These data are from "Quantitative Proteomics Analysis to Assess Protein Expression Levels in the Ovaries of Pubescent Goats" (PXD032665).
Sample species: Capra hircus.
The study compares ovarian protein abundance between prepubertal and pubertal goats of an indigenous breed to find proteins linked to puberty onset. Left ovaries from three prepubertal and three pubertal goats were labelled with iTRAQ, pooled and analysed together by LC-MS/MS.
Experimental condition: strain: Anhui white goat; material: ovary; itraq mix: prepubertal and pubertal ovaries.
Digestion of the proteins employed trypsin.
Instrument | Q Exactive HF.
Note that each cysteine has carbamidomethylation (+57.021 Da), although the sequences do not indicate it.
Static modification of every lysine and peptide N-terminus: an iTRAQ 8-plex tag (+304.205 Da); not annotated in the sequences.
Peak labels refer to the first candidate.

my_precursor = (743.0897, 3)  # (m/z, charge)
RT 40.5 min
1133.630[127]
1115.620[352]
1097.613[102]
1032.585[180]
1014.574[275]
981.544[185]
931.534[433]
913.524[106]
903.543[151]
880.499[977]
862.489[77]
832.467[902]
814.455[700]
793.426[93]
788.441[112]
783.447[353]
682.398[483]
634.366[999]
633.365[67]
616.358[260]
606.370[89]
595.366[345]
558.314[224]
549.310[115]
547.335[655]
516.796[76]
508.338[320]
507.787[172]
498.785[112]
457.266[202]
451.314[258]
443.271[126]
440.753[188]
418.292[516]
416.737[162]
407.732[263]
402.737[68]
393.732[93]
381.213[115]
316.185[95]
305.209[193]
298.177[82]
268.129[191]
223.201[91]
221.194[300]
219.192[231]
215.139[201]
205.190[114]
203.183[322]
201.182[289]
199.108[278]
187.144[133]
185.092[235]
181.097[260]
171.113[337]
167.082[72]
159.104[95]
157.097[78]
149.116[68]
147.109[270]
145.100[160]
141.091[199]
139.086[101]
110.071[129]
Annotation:
* 451.314 = y1
* 508.338 = y2
* 595.366 = y3
* 682.398 = y4
* 783.447 = y5
* 880.499 = y6
* 440.753 = y6^2
* 981.544 = y7
* 418.292 = b1
* 547.335 = b2
* 634.366 = b3
* 832.467 = b5
* 931.534 = b6
* 1032.585 = b7
* 1133.630 = b8
* 862.489 = y6-H2O
* 788.441 = y13-H2O^2
* 616.358 = b3-H2O
* 814.455 = b5-H2O
* 913.524 = b6-H2O
* 1014.574 = b7-H2O
* 1115.620 = b8-H2O
* 606.370 = a3
* 903.543 = a6
* 157.097 = int(SP-CO)
* 167.082 = int(SP-H2O)
* 171.113 = int(PT-CO)
* 181.097 = int(PT-H2O)
* 185.092 = int(SP)
* 187.144 = int(TL-CO)
* 199.108 = int(PT)
* 215.139 = int(TL)
* 316.185 = int(TTL)
* 305.209 = cleaved tag
Suggested sequence: LESPTVTTLTPTSSGK
Estimated confidence: firm, 99%
PTMs: only the fixed ones
Formula: C83[13C]14H167N23[15N]2O33
Calculated monoisotopic mass: 2226.2569 Da
Share of listed intensity explained: 70%
Cleavages seen: 14 of 15
Protein match: Pyrroline-5-carboxylate reductase (PYCR2, A0A452FLM2)
Order taken from the database: P4-T5